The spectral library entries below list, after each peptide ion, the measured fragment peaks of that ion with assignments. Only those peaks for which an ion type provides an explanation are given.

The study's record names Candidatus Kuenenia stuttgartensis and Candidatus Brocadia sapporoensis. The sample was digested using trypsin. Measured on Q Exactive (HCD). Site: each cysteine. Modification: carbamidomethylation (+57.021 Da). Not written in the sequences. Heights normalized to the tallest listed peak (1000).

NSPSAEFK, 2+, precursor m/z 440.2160
BEGIN PEAKS
m/z 70.07 | h 1000 | ion immonium P,
m/z 84.05 | h 107 | ion immonium E-H2O,
m/z 84.08 | h 395 | ion immonium K-NH3,
m/z 87.06 | h 358 | ion a1,
m/z 102.06 | h 84 | ion immonium E,
m/z 120.08 | h 268 | ion immonium F,
m/z 129.10 | h 589 | ion y1-H2O,
m/z 130.09 | h 181 | ion y1-NH3,
m/z 147.11 | h 349 | ion y1,
m/z 157.10 | h 167 | ion int. SP-CO,
m/z 167.08 | h 210 | ion int. SP-H2O,
m/z 174.09 | h 961 | ion a2,
m/z 185.09 | h 175 | ion int. SP,
m/z 202.08 | h 301 | ion b2,
m/z 238.12 | h 100 | ion int. PSA-H2O,
m/z 256.13 | h 136 | ion int. PSA,
m/z 276.17 | h 77 | ion y2-H2O,
m/z 288.12 | h 145 | ion int. SAE,
m/z 294.18 | h 532 | ion y2,
m/z 339.68 | h 362 | ion y6²⁺,
m/z 385.17 | h 307 | ion int. PSAE,
m/z 405.22 | h 129 | ion y3-H2O,
m/z 494.26 | h 147 | ion y4,
m/z 581.30 | h 379 | ion y5,
m/z 678.35 | h 301 | ion y6
END PEAKS
Confidence in the match: 0.99

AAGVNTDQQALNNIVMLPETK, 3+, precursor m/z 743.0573
BEGIN PEAKS
m/z 199.11 | h 52 | ion int. PE-CO,
m/z 200.10 | h 194 | ion b3,
m/z 200.14 | h 82 | ion int. LN-CO,
m/z 216.10 | h 58 | ion int. NT,
m/z 227.10 | h 139 | ion int. PE,
m/z 228.14 | h 98 | ion int. LN,
m/z 229.09 | h 128 | ion int. NN,
m/z 230.15 | h 70 | ion y2-H2O,
m/z 231.12 | h 73 | ion int. VM,
m/z 248.16 | h 357 | ion y2,
m/z 271.18 | h 206 | ion a4,
m/z 299.17 | h 114 | ion b4,
m/z 328.15 | h 148 | ion int. PET,
m/z 342.18 | h 103 | ion int. LNN,
m/z 359.20 | h 51 | ion y3-H2O,
m/z 413.22 | h 55 | ion b5,
m/z 456.25 | h 90 | ion y4-H2O,
m/z 474.26 | h 1000 | ion y4,
m/z 587.34 | h 199 | ion y5,
m/z 629.29 | h 50 | ion b7,
m/z 718.38 | h 228 | ion y6,
m/z 757.35 | h 50 | ion b8,
m/z 817.45 | h 398 | ion y7,
m/z 868.39 | h 73 | ion b9-NH3,
m/z 885.41 | h 84 | ion b9,
m/z 930.54 | h 60 | ion y8,
m/z 939.42 | h 64 | ion b10-NH3,
m/z 956.45 | h 86 | ion b10
END PEAKS
Confidence in the match: 0.99

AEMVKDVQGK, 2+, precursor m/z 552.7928
BEGIN PEAKS
m/z 84.08 | h 765 | ion immonium K-NH3,
m/z 101.07 | h 117 | ion immonium Q,
m/z 102.06 | h 134 | ion immonium E,
m/z 104.05 | h 326 | ion immonium M,
m/z 129.10 | h 1000 | ion y1-H2O,
m/z 130.09 | h 263 | ion y1-NH3,
m/z 147.11 | h 317 | ion y1,
m/z 173.09 | h 407 | ion a2,
m/z 186.12 | h 101 | ion y2-H2O,
m/z 201.09 | h 484 | ion b2,
m/z 204.13 | h 194 | ion y2,
m/z 332.13 | h 210 | ion b3,
m/z 431.26 | h 130 | ion y4,
m/z 546.29 | h 241 | ion y5,
m/z 674.38 | h 214 | ion y6,
m/z 773.44 | h 158 | ion y7,
m/z 904.48 | h 110 | ion y8
END PEAKS
Confidence in the match: 0.99

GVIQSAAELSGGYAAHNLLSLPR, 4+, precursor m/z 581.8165
BEGIN PEAKS
m/z 175.12 | h 149 | ion y1,
m/z 201.09 | h 257 | ion int. AE,
m/z 209.10 | h 134 | ion int. AH,
m/z 216.10 | h 127 | ion int. QS,
m/z 230.11 | h 140 | ion int. SAA,
m/z 242.15 | h 370 | ion int. IQ,
m/z 252.11 | h 124 | ion int. HN,
m/z 255.15 | h 299 | ion y2-NH3,
m/z 270.18 | h 149 | ion b3,
m/z 272.17 | h 534 | ion y2,
m/z 278.11 | h 191 | ion int. GGY,
m/z 349.15 | h 102 | ion int. GGYA,
m/z 359.16 | h 127 | ion int. SAAE,
m/z 385.26 | h 169 | ion y3,
m/z 472.29 | h 763 | ion y4,
m/z 475.28 | h 495 | ion y8²⁺,
m/z 510.80 | h 176 | ion y9²⁺,
m/z 546.32 | h 253 | ion y10²⁺,
m/z 585.37 | h 561 | ion y5,
m/z 627.85 | h 143 | ion y11²⁺,
m/z 628.35 | h 152 | ion y11²⁺ isotope,
m/z 656.37 | h 193 | ion y12²⁺,
m/z 684.88 | h 572 | ion y13²⁺,
m/z 698.46 | h 427 | ion y6,
m/z 728.39 | h 621 | ion y14²⁺,
m/z 738.38 | h 103 | ion b8-H2O,
m/z 756.39 | h 197 | ion b8,
m/z 784.93 | h 126 | ion y15²⁺,
m/z 812.50 | h 1000 | ion y7,
m/z 949.56 | h 738 | ion y8,
m/z 1020.60 | h 489 | ion y9,
m/z 1091.64 | h 304 | ion y10
END PEAKS
Confidence in the match: 0.99

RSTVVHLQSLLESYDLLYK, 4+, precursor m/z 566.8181
BEGIN PEAKS
m/z 173.13 | h 232 | ion int. TV-CO,
m/z 201.12 | h 780 | ion int. TV,
m/z 215.14 | h 234 | ion int. LE-CO,
m/z 229.12 | h 377 | ion int. DL,
m/z 243.13 | h 197 | ion int. LE,
m/z 310.18 | h 388 | ion y2,
m/z 340.70 | h 648 | ion b6²⁺,
m/z 342.20 | h 171 | ion int. DLL,
m/z 397.24 | h 209 | ion b7²⁺,
m/z 423.26 | h 182 | ion y3,
m/z 461.27 | h 581 | ion b8²⁺,
m/z 495.78 | h 1000 | ion b9-H2O²⁺,
m/z 504.78 | h 744 | ion b9²⁺,
m/z 543.33 | h 371 | ion b5,
m/z 552.32 | h 345 | ion b10-H2O²⁺,
m/z 561.32 | h 198 | ion b10²⁺,
m/z 651.37 | h 283 | ion y5,
m/z 680.39 | h 254 | ion b6,
m/z 901.47 | h 223 | ion y7
END PEAKS
Confidence in the match: 0.99

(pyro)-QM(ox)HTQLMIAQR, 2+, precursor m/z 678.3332
BEGIN PEAKS
m/z 104.05 | h 86 | ion immonium M,
m/z 110.07 | h 1000 | ion immonium H,
m/z 158.09 | h 109 | ion y1-NH3,
m/z 175.12 | h 482 | ion y1,
m/z 239.11 | h 118 | ion int. HT,
m/z 332.14 | h 192 | ion b3-CH4SO,
m/z 368.14 | h 108 | ion a3,
m/z 374.22 | h 341 | ion y3,
m/z 396.14 | h 173 | ion b3,
m/z 433.18 | h 134 | ion b4-CH4SO,
m/z 487.30 | h 199 | ion y4,
m/z 540.29 | h 114 | ion y9-H2O²⁺,
m/z 561.24 | h 155 | ion b5-CH4SO,
m/z 618.34 | h 256 | ion y5,
m/z 731.43 | h 375 | ion y6,
m/z 859.49 | h 344 | ion y7,
m/z 960.53 | h 360 | ion y8
END PEAKS
Confidence in the match: 0.99